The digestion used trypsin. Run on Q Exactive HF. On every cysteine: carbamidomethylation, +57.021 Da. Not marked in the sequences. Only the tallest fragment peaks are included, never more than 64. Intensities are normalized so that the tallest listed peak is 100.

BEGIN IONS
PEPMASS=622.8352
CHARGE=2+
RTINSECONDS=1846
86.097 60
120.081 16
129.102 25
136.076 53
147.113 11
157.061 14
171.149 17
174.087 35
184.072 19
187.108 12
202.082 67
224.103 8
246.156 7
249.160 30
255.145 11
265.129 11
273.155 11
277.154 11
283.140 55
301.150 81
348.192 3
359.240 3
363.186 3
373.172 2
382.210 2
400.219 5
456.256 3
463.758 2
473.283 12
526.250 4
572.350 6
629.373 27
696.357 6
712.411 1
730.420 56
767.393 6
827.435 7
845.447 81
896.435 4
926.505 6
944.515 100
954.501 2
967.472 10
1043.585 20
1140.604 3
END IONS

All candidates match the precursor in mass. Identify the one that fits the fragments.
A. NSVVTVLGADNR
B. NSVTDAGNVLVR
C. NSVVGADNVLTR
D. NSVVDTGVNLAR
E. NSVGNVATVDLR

Which one? D, NSVVDTGVNLAR. b and y ions matched in the spectrum: 6 for A, 4 for B, 6 for C, 12 for D and 4 for E.

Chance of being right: 99%
Interpreted peaks:
- 86.10: Imm-L/I
- 174.09: a2
- 184.07: b2-H2O
- 187.11: int. SV
- 202.08: b2
- 246.16: y2
- 273.16: a3
- 283.14: b3-H2O
- 301.15: b3
- 359.24: y3
- 373.17: int. VDTG
- 382.21: b4-H2O
- 400.22: b4
- 456.26: y4-NH3
- 463.76: y9-H2O++
- 473.28: y4
- 572.35: y5
- 629.37: y6
- 712.41: y7-H2O
- 730.42: y7
- 827.44: y8-H2O
- 845.45: y8
- 926.51: y9-H2O
- 944.52: y9
- 1043.59: y10